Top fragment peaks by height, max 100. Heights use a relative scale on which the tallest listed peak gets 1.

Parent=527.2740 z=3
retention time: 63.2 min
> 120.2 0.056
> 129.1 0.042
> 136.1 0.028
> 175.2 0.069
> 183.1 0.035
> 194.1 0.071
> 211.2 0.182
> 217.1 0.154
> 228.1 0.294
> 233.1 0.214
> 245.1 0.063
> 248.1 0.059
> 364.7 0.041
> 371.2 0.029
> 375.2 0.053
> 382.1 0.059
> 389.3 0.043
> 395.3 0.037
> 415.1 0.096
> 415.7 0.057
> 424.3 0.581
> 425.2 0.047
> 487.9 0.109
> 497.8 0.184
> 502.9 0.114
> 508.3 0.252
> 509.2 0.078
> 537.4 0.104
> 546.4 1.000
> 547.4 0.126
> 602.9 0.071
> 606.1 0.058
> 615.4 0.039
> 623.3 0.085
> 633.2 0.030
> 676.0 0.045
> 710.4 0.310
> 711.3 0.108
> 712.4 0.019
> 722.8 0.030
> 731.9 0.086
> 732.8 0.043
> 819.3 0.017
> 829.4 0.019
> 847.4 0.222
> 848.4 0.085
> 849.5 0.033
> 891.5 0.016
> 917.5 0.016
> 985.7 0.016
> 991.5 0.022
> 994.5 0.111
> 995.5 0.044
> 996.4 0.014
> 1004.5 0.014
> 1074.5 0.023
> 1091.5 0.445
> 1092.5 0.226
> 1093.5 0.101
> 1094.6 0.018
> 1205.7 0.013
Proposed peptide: VQFIPFHSDLGYR picked at isotope +1 (good, 90%)
Mods: none | Elemental formula: C75H107N19O19 | Neutral mass: 1578.800 Da (M+1 peak) | Order not fixed by the main ion series: V1-Q2, G11-Y12
Annotated peaks: {"imm. F": 120.2, "imm. Y": 136.1, "y1": 175.2, "b2-NH3": 211.2, "b2": 228.1, "b3": 375.2, "y3": 395.3, "y7-H2O^2": 415.1, "y7^2": 424.3, "y8^2": 497.8, "y4": 508.3, "y4 isotope": 509.2, "y9-H2O^2": 537.4, "y9^2": 546.4, "y10^2": 602.9, "y5": 623.3, "y6": 710.4, "y6 isotope": 711.3, "y7": 847.4, "y7 isotope": 848.4, "y8": 994.5, "y8 isotope": 995.5, "y9-NH3": 1074.5, "y9": 1091.5, "y9 isotope": 1092.5}

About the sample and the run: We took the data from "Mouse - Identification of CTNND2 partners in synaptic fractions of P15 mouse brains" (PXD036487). Sample species: Mus musculus. Brain subcellular fractionation gave CHAPS-solubilised synaptic membranes; co-IP used anti-CTNND2 or IgG cross-linked to protein G magnetic beads; on-bead trypsin/LysC digestion; C18 StageTip desalting; LC-MS/MS on an Orbitrap Fusion. Conditions of this sample: strain: Swiss; material: brain synaptic membrane fraction; time: postnatal day 15. Digest: trypsin. The mass spectrometer used was Orbitrap Fusion, with HCD as the fragmentation method. Fragment m/z values are accurate only to about 0.5.